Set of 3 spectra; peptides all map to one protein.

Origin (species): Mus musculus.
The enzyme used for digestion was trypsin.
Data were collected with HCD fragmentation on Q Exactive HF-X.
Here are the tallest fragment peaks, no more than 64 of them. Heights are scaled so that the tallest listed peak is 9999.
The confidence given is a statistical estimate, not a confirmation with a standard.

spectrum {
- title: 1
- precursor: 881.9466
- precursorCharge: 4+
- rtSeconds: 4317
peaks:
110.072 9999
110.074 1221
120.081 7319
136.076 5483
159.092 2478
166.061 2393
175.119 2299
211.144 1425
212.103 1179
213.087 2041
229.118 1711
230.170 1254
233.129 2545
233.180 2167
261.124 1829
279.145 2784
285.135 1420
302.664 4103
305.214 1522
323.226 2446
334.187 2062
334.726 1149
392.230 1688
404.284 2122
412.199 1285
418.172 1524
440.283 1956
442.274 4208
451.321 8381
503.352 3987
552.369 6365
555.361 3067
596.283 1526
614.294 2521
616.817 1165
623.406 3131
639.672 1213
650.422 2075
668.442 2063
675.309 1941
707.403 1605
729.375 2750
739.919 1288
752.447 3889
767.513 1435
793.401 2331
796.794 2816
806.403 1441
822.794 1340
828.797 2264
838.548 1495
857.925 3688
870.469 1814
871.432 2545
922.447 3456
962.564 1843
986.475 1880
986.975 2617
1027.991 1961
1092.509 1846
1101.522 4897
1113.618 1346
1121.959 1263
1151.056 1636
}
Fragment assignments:
110.072 immonium H
120.081 immonium F
136.076 immonium Y
229.118 internal EV
305.214 intact tag
451.321 y1
552.369 y2
623.406 y3
707.403 b4
729.375 b10++
752.447 y4
793.401 b11++
857.925 b12++
870.469 b5
922.447 b13++
986.475 b14++
986.975 b14++ 13C
1027.991 b15-H2O++
1092.509 b16-H2O++
1101.522 b16++
1151.056 b17++
Call: (tmtpro)-SFPAYYTSHVQEEQTEVEETIEATK(tmtpro)
How sure: confident

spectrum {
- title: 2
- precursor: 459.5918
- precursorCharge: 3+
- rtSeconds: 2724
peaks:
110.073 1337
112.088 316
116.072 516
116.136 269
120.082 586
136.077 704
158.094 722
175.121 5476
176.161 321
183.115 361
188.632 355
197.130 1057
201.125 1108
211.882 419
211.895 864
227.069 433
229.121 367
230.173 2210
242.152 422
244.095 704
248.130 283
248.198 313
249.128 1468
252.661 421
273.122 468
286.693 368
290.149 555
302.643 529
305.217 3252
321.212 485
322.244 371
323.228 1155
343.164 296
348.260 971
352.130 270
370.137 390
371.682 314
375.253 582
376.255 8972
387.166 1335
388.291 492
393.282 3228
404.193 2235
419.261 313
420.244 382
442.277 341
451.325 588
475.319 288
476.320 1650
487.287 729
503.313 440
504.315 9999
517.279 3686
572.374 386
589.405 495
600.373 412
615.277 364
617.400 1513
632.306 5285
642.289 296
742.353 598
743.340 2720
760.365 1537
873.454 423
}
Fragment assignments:
112.088 immonium R-NH3
158.094 y1-NH3
175.121 y1
201.125 internal DL-CO
229.121 internal DL
242.152 internal QL
244.095 internal QD
273.122 y2-NH3
290.149 y2
305.217 intact tag
343.164 internal DLN
348.260 a1
371.682 y6-H2O++
376.255 b1
387.166 y3-NH3
404.193 y3
476.320 a2
487.287 b2-NH3
504.315 b2
517.279 y4
589.405 a3
600.373 b3-NH3
615.277 y5-NH3
617.400 b3
632.306 y5
742.353 y6-H2O
743.340 y6-NH3
760.365 y6
873.454 y7
Call: (tmtpro)-AQLQDLNDR
How sure: confident

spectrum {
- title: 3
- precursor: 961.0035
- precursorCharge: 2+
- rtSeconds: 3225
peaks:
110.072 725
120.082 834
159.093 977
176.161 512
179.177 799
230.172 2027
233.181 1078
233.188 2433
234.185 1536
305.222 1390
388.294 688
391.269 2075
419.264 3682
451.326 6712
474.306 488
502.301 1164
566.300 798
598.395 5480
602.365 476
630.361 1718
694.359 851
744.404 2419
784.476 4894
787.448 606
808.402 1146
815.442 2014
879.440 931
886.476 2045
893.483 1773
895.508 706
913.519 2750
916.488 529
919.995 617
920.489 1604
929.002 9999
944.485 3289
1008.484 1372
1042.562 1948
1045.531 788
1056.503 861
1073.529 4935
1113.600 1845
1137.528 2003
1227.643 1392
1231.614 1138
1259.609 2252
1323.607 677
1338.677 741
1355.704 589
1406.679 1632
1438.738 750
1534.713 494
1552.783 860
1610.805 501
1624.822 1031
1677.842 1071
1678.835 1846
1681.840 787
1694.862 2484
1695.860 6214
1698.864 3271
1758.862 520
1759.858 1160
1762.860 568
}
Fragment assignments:
120.082 immonium F
159.093 immonium W
391.269 a1
419.264 b1
451.326 y1
502.301 b2-CH4SO
566.300 b2
598.395 y2
630.361 b3-CH4SO
694.359 b3
744.404 b4-CH4SO
784.476 y3
808.402 b4
815.442 b5-CH4SO
879.440 b5
895.508 y4-H2O
913.519 y4
929.002 precursor-CH4SO++
944.485 b6-CH4SO
1008.484 b6
1042.562 y5
1073.529 b7-CH4SO
1113.600 y6
1137.528 b7
1227.643 y7
1259.609 b8-CH4SO
1323.607 b8
1338.677 y8-NH3
1355.704 y8
1406.679 b9-CH4SO
1438.738 y9-CH4SO
Call: (tmtpro)-NM(ox)QNAEEWFK(tmtpro)
How sure: confident

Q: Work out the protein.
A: Neurofilament light polypeptide (Nefl, P08551).

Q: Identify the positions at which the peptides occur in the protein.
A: AQLQDLNDR (92-100), NMQNAEEWFK (273-282), SFPAYYTSHVQEEQTEVEETIEATK (439-463).

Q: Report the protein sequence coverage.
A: 44 of 543 residues (8%).